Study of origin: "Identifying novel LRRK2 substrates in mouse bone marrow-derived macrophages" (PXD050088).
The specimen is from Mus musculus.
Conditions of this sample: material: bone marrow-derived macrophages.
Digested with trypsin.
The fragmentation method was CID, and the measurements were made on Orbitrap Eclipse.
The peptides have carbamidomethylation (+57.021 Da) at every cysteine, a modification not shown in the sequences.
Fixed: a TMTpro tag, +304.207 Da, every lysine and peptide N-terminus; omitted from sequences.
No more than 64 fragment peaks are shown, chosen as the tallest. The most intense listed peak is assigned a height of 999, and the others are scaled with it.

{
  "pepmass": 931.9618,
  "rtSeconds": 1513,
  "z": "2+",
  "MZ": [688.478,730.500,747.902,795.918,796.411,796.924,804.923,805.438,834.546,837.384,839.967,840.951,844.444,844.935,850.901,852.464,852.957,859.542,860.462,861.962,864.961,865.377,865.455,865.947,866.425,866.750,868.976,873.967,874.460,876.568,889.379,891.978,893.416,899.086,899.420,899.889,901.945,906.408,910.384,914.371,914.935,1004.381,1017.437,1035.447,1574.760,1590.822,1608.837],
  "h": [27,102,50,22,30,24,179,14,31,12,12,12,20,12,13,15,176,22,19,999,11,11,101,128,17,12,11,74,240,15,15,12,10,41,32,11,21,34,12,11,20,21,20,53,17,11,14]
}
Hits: {"LRRES[+79.9663]QYQENR": 0.90}
PTMs: phosphorylation on S5
Formula: C68[13C]7H125N24[15N]2O27P
Theoretical neutral mass: 1861.9121 Da
Mass error: -1.6 ppm
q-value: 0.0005
Source protein: DISP complex protein LRCH3 (Lrch3, Q8BVU0)
Position in protein: 348-358
Taxon: Mus musculus
Residues the ladder does not order: L1-R3, Q6-E9, N10-R11
Annotation: b3 730.500 | b10-H3PO4++ 795.918 | y6 837.384 | b4 859.542 | y7-H3PO4 906.408 | y7 1004.381 | y8-H3PO4 1035.447 | b9 1574.760 | b10-H3PO4 1590.822